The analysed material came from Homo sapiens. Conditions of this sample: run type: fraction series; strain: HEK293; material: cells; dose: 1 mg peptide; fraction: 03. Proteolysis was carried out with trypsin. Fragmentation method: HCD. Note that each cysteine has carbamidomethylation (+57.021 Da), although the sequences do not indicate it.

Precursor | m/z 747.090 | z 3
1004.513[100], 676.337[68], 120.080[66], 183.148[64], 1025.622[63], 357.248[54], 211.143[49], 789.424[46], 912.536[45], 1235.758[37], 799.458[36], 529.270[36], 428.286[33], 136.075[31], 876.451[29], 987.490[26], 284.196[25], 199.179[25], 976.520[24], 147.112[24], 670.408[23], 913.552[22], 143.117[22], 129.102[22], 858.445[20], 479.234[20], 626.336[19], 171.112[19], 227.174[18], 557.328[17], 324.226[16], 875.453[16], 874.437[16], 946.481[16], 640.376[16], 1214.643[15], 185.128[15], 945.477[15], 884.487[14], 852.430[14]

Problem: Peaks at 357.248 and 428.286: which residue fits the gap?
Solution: Between the peaks lies a gap of 71.038, matching alanine (A), for which the residue mass is 71.037.

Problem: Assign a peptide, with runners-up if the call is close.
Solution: (carb)-SREIFLSQPILLELEAPLK, probability 0.99

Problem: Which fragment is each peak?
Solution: 120.080 imm F, 129.102 y1-H2O, 147.112 y1, 183.148 int PI-CO, 199.179 int IL-CO, 211.143 int PI, 227.174 int IL, 324.226 int PIL, 357.248 y3, 428.286 y4, 529.270 b4, 557.328 y5, 670.408 y6, 676.337 b5, 789.424 b6, 799.458 y7, 858.445 b7-H2O, 876.451 b7, 912.536 y8, 976.520 a8, 987.490 b8-NH3, 1004.513 b8, 1025.622 y9, 1214.643 b10, 1235.758 y11

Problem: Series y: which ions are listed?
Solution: y1, y3, y4, y5, y6, y7, y8, y9 and y11.